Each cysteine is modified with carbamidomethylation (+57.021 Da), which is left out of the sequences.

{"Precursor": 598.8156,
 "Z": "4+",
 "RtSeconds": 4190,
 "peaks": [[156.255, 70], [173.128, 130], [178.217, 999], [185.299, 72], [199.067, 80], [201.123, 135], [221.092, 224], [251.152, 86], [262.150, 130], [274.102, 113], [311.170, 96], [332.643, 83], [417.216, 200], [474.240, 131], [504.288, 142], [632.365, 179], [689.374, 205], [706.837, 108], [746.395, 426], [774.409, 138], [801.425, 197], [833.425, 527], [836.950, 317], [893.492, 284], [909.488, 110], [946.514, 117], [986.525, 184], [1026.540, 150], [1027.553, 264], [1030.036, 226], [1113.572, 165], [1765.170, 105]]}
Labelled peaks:
- 262.150: y2 +SR
- 504.288: y3 +K[GG]
- 689.374: y5 +GQ
- 746.395: y6 +G
- 833.425: y7 +S
- 417.216: y7++
- 946.514: y8 +L
- 801.425: y14++
- 836.950: y15++ +A
- 893.492: y16++ +L
- 986.525: y18++ +GE
- 1030.036: y19++ +S
- 221.092: b2 +YG
- 173.128: int(IS-CO)
- 201.123: int(IS)
- 274.102: int(SGE)
Interpretation: YGISGELAMRPLASLSGGQK[GG]SR
Reliability: very high
Calculated mass: 2391.2329 Da
Matched intensity: 56%
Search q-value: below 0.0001
Protein's organism: Homo sapiens
Order not shown by the fragments: Y1-G2, G5-E6, M9-S14, G18-Q19, S21-R22

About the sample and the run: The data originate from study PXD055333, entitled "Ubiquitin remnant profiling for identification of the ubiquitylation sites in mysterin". The biological source of the sample is Homo sapiens. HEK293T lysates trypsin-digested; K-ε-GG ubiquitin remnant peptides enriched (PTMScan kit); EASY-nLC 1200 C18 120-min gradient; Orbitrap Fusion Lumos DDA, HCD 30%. Sample details: strain: HEK293T; material: cells; genotype: mysterin RING finger and ATPase mutant (H4014N/K2426A/K2775A) overexpression; extract: K-ε-GG ubiquitin remnant peptide enrichment. Proteolysis: trypsin. Instrument and fragmentation method: Orbitrap Fusion Lumos, HCD.